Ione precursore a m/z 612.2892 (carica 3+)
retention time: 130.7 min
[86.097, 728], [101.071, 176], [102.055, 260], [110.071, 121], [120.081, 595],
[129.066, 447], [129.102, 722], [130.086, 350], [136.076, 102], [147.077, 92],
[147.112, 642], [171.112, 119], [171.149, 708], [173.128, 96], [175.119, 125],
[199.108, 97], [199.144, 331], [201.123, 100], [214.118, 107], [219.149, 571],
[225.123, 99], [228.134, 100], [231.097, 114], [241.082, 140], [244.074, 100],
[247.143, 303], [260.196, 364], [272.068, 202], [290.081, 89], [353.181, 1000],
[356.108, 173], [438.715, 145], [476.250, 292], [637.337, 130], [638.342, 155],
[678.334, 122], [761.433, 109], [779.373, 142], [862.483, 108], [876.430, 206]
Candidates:
1) EEDATDKVAPTAMPTMK - 0.90
PTMs: none; Formula: C76H127N19O29S2; Precursor mass error: -1.7 ppm; Matched intensity: 31%; Backbone bonds with an ion: 5 of 16; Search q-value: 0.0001; From protein: methylmalonate-semialdehyde dehydrogenase (CoA acylating) (TRIADDRAFT_36962, B3RL88); Location: 491-507; Order taken from the database: E1-A9, A12-M13, P14-M16
Ions assigned:
[86.097, 728] (n/a), [101.071, 176] (n/a), [102.055, 260] (a1), [110.071, 121] (n/a), [120.081, 595] (n/a),
[129.066, 447] (n/a), [129.102, 722] (y1-H2O), [130.086, 350] (y1-NH3), [136.076, 102] (n/a), [147.077, 92] (n/a),
[147.112, 642] (y1), [171.112, 119] (n/a), [171.149, 708] (n/a), [173.128, 96] (n/a), [175.119, 125] (n/a),
[199.108, 97] (n/a), [199.144, 331] (n/a), [201.123, 100] (n/a), [214.118, 107] (n/a), [219.149, 571] (n/a),
[225.123, 99] (n/a), [228.134, 100] (n/a), [231.097, 114] (a2), [241.082, 140] (b2-H2O), [244.074, 100] (n/a),
[247.143, 303] (n/a), [260.196, 364] (n/a), [272.068, 202] (n/a), [290.081, 89] (n/a), [353.181, 1000] (n/a),
[356.108, 173] (b3-H2O), [438.715, 145] (y8^2), [476.250, 292] (y4), [637.337, 130] (n/a), [638.342, 155] (n/a),
[678.334, 122] (y6), [761.433, 109] (n/a), [779.373, 142] (y7), [862.483, 108] (n/a), [876.430, 206] (y8)

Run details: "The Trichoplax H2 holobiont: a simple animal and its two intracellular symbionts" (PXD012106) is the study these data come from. The sample comes from Trichoplax sp. H2. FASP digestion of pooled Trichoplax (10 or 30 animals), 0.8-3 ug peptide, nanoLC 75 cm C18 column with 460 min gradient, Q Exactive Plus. Sample details: material: whole animals. Digestion protease: trypsin. Precursors were fragmented using HCD.